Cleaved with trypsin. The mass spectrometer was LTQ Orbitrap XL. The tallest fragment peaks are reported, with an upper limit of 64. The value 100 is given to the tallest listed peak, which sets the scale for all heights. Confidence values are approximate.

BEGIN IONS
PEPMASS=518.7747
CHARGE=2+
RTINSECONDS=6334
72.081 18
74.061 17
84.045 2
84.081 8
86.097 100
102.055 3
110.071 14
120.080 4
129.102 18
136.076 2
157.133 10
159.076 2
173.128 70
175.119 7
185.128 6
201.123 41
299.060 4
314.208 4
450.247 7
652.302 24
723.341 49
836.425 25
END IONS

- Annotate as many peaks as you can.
  175.119: y1 +R
450.247: y3 +QF
652.302: y5 +SD
723.341: y6 +A
836.425: y7 +I
201.123: b2 +SL
314.208: b3 +I
173.128: a2
157.133: int(IA-CO)
159.076: int(AS)
185.128: int(IA)
84.045: Q-NH3 immonium
86.097: L/I immonium
120.080: F immonium

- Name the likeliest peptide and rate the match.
    SLIASDQFR - 99%

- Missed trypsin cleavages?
  No, none.

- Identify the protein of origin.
  UDP-N-acetylmuramoylalanine--D-glutamate ligase (murD, Q88N78), residues 4 to 12.